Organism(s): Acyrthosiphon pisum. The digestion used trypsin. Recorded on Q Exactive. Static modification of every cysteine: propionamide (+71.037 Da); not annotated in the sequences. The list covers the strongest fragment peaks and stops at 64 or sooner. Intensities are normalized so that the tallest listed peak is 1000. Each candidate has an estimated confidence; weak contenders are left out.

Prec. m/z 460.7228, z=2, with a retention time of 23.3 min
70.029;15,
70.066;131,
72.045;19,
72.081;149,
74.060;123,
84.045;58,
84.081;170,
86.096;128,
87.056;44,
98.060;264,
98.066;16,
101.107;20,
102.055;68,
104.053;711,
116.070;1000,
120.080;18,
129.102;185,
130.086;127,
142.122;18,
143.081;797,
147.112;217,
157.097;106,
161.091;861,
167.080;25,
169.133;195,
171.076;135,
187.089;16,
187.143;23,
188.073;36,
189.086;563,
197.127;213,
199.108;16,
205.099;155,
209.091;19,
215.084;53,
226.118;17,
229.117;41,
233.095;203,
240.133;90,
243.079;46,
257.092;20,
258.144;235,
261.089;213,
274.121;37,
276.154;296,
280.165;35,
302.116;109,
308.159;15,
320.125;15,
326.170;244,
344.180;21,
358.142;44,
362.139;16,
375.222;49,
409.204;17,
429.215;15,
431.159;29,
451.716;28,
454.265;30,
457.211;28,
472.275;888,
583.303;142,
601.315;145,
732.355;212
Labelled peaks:
| m/z | ion |
|---|---|
| 147.11 | y1 +K |
| 276.15 | y2 +E |
| 375.22 | y3 +V |
| 472.28 | y4 +P |
| 601.32 | y5 +E |
| 732.36 | y6 +M |
| 189.09 | b2 +ST |
| 320.13 | b3 +M |
| 129.10 | y1-H2O |
| 130.09 | y1-NH3 |
| 258.14 | y2-H2O |
| 454.27 | y4-H2O |
| 583.30 | y5-H2O |
| 171.08 | b2-H2O |
| 302.12 | b3-H2O |
| 431.16 | b4-H2O |
| 161.09 | a2 |
| 451.72 | prec-H2O²⁺ |
| 169.13 | PV-CO internal |
| 197.13 | PV internal |
| 205.10 | TM-CO internal |
| 215.08 | TM-H2O internal |
| 229.12 | VE internal |
| 233.10 | TM internal |
| 243.08 | ME-H2O internal |
| 261.09 | ME internal |
| 308.16 | EPV-H2O internal |
| 326.17 | EPV internal |
| 358.14 | MEP internal |
| 362.14 | TME internal |
| 457.21 | MEPV internal |
| 70.07 | immonium P |
| 72.08 | immonium V |
| 74.06 | immonium T |
| 84.05 | immonium E-H2O |
| 84.08 | immonium K-NH3 |
| 101.11 | immonium K |
| 102.06 | immonium E |
| 104.05 | immonium M |
First choice: STMEPVEK (very strong)
Mods: none
Molecular formula: C38H65N9O15S
Calculated monoisotopic mass: 919.4321 Da
Explained intensity: 72%
Bond coverage: 6 of 7
Precursor neutral mass: 919.431 Da